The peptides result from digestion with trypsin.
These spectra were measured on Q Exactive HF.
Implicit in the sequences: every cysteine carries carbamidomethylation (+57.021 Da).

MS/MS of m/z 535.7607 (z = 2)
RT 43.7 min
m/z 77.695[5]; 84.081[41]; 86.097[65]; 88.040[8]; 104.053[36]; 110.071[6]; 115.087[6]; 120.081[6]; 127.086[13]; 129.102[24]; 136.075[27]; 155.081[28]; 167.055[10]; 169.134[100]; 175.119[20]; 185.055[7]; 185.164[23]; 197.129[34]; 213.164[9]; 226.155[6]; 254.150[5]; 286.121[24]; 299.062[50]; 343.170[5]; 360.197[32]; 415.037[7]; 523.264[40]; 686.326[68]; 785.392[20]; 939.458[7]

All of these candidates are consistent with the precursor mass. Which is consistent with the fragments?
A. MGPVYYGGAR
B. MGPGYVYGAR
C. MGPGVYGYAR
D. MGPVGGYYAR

Answer: A (MGPVYYGGAR).

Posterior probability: 0.99
Fragment ions:
104.053,imm. M
136.075,imm. Y
175.119,y1
254.150,int(GPV)
286.121,b3
343.170,y4-NH3
360.197,y4
523.264,y5
686.326,y6
785.392,y7
939.458,y9